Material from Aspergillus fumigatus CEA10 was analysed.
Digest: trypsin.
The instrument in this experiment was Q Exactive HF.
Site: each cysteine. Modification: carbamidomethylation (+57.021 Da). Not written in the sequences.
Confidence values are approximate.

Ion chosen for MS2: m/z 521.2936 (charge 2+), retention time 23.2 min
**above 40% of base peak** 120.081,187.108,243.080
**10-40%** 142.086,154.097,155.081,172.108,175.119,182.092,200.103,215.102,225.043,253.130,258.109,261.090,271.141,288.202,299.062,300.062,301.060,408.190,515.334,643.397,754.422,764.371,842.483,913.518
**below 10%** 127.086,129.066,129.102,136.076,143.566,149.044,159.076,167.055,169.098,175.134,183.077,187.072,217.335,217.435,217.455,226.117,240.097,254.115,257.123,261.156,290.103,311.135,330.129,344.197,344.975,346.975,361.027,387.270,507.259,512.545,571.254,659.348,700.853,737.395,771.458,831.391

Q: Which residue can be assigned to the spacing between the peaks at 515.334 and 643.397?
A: The spacing of 128.063 matches glutamine (Q), whose residue mass is 128.059.

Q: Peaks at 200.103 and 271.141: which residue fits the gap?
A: The residue matching the gap of 71.038 is alanine (A), residue mass 71.037.

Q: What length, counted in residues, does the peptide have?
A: Its length is 10 residues.

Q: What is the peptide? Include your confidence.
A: QAAQQGAVIR, very high

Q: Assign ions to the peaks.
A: 175.12 (y1 +R), 288.20 (y2 +I), 387.27 (y3 +V), 515.33 (y5 +GA), 643.40 (y6 +Q), 771.46 (y7 +Q), 842.48 (y8 +A), 913.52 (y9 +A), 200.10 (b2 +QA), 271.14 (b3 +A), 754.42 (y7-NH3), 182.09 (b2-H2O), 183.08 (b2-NH3), 253.13 (b3-H2O), 254.12 (b3-NH3), 172.11 (a2), 257.12 (internal QGA)

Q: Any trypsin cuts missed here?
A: There are none.

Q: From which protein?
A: Uncharacterized protein (KXV57_000219, A0A229XEN1), residues 241 to 250.

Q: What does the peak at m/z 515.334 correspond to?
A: The peak at m/z 515.334 belongs to y5, i.e. the last 5 residues (GAVIR), charge 1+.